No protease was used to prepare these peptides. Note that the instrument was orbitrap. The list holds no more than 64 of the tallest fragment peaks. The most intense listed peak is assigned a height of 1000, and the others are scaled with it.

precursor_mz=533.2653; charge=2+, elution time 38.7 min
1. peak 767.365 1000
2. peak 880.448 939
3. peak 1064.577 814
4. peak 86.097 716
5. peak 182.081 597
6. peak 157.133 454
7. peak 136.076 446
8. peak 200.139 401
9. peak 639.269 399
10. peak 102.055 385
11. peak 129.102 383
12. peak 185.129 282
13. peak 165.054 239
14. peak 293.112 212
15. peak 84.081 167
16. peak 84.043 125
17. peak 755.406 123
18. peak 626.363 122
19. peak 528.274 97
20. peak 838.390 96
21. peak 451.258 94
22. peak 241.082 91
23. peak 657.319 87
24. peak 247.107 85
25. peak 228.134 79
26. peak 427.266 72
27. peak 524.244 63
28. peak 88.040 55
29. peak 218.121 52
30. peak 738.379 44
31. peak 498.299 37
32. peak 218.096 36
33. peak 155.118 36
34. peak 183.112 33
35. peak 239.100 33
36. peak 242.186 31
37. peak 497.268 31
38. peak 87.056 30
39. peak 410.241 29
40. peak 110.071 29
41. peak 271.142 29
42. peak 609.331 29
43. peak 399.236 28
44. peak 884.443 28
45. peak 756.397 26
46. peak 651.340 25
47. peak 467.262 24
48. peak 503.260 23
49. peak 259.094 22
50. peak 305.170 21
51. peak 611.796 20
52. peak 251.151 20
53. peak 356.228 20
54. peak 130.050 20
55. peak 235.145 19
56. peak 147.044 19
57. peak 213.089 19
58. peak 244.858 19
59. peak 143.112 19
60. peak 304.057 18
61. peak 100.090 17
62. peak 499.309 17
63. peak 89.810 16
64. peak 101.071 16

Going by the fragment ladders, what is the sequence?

From precursor m/z 533.2653 and charge 2+, the neutral mass comes to 1064.516 Da.

The y series goes from the C-terminus, and its starting value is water plus a proton (19.018):
y1 182.081: +163.063 = Y
y? 639.269: +457.188 = an unread stretch
y? 838.390: +199.121 = a gap that may be A + K (this step gives no order)
MH+ - last y ion: 227.13 = a gap that may be A + R, or L/I + N, or Q + V (this step gives no order)

b series, reading in from the N-terminus, initial value a proton (1.007):
b2 228.134: +227.127 = a gap that may be A + R, or L/I + N, or Q + V (this step gives no order)
b3 356.228: +128.094 = K
b4 427.266: +71.038 = A
b5 498.299: +71.033 = A
b6 626.363: +128.064 = Q
b7 755.406: +129.043 = E
b8 884.443: +129.037 = E
Last b ion to whole peptide (MH+, less water): 163.07 = Y

These steps get as far as <227.127>KAAQEEY, leaving the gaps open.

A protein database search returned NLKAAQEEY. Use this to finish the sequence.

Gap 227.127 -> NL (227.127)
Calculated mass 1064.514 Da; observed 1064.516 Da.

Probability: 99%
Assigned peaks:
- 182.081: y1
- 639.269: y5
- 838.390: y7
- 228.134: b2
- 356.228: b3
- 427.266: b4
- 498.299: b5
- 626.363: b6
- 755.406: b7
- 884.443: b8
- 293.112: y2-H2O
- 410.241: b4-NH3
- 609.331: b6-NH3
- 305.170: b6-NH3++
- 738.379: b7-NH3
- 87.056: a1
- 200.139: a2
- 271.142: int AAQ
- 399.236: int KAAQ
- 84.043: immonium E-H2O
- 84.081: immonium K-NH3
- 86.097: immonium L/I
- 101.071: immonium Q
- 102.055: immonium E
- 136.076: immonium Y